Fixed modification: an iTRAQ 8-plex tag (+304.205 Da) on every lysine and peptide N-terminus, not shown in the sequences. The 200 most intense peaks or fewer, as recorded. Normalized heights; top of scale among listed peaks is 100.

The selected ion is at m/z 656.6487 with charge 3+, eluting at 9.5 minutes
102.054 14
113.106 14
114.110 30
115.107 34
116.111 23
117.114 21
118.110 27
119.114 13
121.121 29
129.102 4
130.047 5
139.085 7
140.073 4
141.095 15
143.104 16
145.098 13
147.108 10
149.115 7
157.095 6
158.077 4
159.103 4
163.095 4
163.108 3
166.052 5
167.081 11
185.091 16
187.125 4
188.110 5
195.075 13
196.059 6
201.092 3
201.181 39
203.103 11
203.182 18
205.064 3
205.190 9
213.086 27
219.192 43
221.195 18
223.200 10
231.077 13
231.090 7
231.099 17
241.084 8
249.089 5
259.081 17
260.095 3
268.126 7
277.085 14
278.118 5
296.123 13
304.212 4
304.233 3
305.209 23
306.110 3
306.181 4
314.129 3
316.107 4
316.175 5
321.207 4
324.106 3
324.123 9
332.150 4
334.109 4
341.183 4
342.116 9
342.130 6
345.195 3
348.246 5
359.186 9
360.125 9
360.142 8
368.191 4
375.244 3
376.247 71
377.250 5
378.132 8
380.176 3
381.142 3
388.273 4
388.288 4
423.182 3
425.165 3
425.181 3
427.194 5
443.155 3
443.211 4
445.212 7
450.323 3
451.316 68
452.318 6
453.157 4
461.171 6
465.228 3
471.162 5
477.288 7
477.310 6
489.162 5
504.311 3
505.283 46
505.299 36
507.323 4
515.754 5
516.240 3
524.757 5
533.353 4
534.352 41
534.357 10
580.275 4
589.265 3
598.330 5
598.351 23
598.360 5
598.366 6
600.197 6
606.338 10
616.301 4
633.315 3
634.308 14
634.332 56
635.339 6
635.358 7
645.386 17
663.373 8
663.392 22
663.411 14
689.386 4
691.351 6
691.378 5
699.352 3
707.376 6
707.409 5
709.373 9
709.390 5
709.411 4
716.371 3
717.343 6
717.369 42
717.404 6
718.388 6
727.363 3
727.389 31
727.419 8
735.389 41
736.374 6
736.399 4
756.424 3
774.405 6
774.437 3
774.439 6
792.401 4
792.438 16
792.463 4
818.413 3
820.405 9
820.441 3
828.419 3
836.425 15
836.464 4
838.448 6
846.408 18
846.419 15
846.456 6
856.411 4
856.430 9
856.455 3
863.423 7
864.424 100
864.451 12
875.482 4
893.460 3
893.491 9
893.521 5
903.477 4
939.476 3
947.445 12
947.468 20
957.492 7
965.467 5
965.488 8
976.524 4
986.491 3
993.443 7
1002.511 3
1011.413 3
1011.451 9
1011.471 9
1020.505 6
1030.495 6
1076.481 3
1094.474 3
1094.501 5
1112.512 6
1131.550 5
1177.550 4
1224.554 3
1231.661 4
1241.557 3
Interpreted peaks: 451.316 y1 | 598.351 y2 | 727.389 y3 | 856.430 y4 | 957.492 y5 | 376.247 b1 | 505.299 b2 | 634.332 b3 | 735.389 b4 | 864.424 b5 | 1011.451 b6 | 1112.512 b7 | 1241.557 b8 | 534.352 y2-CH4SO | 663.392 y3-CH4SO | 709.373 y3-H2O | 792.438 y4-CH4SO | 939.476 y5-H2O | 717.369 b4-H2O | 846.419 b5-H2O | 993.443 b6-H2O | 1094.501 b7-H2O | 1177.550 b8-CH4SO | 477.288 a2 | 606.338 a3 | 836.425 a5 | 378.132 internal TEM(+15.99) | 102.054 E immonium | 305.209 tag ion | 113.106 reporter ion | 114.110 reporter ion | 115.107 reporter ion | 116.111 reporter ion | 117.114 reporter ion | 118.110 reporter ion | 119.114 reporter ion | 121.121 reporter ion | 377.250 b1+i | 452.318 y1+i | 635.339 b3+i | 736.399 b4+i
Rank 1: AEETEM(+15.99)TEEM(+15.99)K, probability 0.99
Formula: C66[13C]14H134N18[15N]2O32S2 | Calculated monoisotopic mass: 1966.9325 Da | Precursor error: -4.2 ppm | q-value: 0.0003 | From protein: Phosphoenolpyruvate synthase (TEU_06000, A0A097QTV2) | Protein's organism: Thermococcus eurythermalis | Neutral mass: 1966.924 Da

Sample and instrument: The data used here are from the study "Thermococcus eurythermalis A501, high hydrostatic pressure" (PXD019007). The sample was obtained from Thermococcus eurythermalis. Conditions of this sample: strain: A501; material: cells; medium: Thermococcales rich medium; genome: CP008887-CP008888. The protease used was trypsin. For these measurements the instrument was TripleTOF 5600.